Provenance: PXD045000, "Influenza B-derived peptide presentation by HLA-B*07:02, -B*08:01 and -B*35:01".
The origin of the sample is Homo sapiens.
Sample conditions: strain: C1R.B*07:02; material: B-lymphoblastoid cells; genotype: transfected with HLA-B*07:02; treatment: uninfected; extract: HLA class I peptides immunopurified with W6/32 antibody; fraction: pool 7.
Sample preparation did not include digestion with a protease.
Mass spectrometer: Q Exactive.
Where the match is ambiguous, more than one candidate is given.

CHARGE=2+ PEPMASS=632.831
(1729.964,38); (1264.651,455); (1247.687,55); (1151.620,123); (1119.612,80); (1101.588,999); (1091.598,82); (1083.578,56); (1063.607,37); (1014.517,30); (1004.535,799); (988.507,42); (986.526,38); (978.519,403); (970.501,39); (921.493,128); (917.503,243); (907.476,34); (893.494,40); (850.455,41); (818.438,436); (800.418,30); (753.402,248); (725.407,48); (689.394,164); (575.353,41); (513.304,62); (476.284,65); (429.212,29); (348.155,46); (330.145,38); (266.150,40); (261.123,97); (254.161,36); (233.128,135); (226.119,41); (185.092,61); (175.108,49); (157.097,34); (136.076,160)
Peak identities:
- y4, 476.28
- y5 +V, 575.35
- y6 +N, 689.39
- y7 +E, 818.44
- y8 +V, 917.50
- y9 +S, 1004.54
- y10 +P, 1101.59
- b2 +YP, 261.12
- b3 +S, 348.16
- y7-H2O, 800.42
- y9-H2O, 986.53
- y10-H2O, 1083.58
- b3-H2O, 330.15
- b4-H2O, 429.21
- a2, 233.13
- precursor, 1264.65
- PS-CO internal, 157.10
- PS internal, 185.09
- Y immonium, 136.08
Peptide call: YPSVENVRTSL
Confidence: 99%
PTMs: none
Formula: C55H89N15O19
Monoisotopic mass: 1263.6459 Da
Cleavages seen: 7 of 10
Source protein: Tyrosyl-DNA phosphodiesterase 1 (TDP1, Q9NUW8)
Protein positions: 441-451
Observed mass: 1263.647 Da
Order not fixed by the main ion series: R8-L11